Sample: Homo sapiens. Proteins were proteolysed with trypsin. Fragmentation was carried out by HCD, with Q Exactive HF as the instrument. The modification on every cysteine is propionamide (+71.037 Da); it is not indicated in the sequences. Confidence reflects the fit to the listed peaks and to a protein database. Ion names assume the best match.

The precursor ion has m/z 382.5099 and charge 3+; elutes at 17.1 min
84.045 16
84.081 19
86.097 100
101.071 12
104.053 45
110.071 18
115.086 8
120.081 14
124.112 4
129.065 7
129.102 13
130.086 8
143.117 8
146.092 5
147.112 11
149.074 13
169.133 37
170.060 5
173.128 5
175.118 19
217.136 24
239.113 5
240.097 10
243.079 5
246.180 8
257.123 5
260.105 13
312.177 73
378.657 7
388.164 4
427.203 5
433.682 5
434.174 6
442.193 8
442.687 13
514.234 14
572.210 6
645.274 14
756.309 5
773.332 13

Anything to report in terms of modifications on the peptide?
None to report.

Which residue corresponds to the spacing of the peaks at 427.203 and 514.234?
Peak-to-peak difference 87.031; matches serine (S), residue mass 87.032.

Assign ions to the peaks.
175.118	y1
312.177	y2
427.203	y3
514.234	y4
645.274	y5
773.332	y6
756.309	y6-NH3
378.657	y6-NH3^2
442.193	y7-H2O^2
442.687	y7-NH3^2
217.136	a2
257.123	int QQ
260.105	int MQ
388.164	int MQQ
84.045	Q-NH3 immonium
86.097	L/I immonium
101.071	Q immonium
104.053	M immonium
110.071	H immonium

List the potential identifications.
IMQQMSDHR
Confidence: almost certain, 99%

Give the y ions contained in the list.
y1, y2, y3, y4, y5 and y6.

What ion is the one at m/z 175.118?
It is y1 at m/z 175.118: the last residue (R), charge 1+.

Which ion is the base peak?
m/z 86.097 corresponds to L/I immonium, i.e. the immonium ion of leucine or isoleucine.

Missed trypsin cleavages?
There are none.